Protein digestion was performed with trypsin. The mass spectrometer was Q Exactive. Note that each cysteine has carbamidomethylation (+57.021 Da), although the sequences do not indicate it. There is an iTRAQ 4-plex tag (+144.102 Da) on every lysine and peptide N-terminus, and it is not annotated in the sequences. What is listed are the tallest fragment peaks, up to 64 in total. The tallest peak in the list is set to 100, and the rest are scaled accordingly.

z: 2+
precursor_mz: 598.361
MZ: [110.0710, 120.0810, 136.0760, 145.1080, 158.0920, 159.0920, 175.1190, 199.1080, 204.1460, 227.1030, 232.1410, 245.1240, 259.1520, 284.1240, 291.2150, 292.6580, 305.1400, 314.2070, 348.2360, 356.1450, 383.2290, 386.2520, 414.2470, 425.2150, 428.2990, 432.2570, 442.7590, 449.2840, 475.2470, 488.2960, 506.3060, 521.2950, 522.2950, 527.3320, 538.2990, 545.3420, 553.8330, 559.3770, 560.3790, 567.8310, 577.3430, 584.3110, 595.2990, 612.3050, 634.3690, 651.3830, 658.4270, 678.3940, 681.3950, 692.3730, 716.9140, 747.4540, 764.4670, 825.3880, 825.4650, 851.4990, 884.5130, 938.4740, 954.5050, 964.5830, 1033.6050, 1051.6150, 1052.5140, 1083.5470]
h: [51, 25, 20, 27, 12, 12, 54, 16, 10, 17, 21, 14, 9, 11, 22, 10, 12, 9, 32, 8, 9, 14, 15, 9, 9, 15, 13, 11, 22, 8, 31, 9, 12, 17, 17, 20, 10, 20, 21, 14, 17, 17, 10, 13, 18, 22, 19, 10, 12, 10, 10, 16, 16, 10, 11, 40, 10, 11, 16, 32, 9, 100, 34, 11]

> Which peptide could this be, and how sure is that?
SLSLILYSR
How sure: 0.99
Also possible: nothing close

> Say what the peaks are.
175.1190 -> y1, 851.4990 -> y7, 964.5830 -> y8, 145.1080 -> whole tag, 651.3830 -> y5, 232.1410 -> b1, 136.0760 -> Imm-Y, 545.3420 -> b4, 658.4270 -> b5, 538.2990 -> y4, 527.3320 -> b4-H2O, 764.4670 -> y6, 414.2470 -> b3-H2O, 432.2570 -> b3, 245.1240 -> y2-NH3, 158.0920 -> y1-NH3, 204.1460 -> a1, 425.2150 -> y3, 314.2070 -> internal LSL

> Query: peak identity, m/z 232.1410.
Peak at m/z 232.1410, assigned b1: the first residue (S), charge 1+.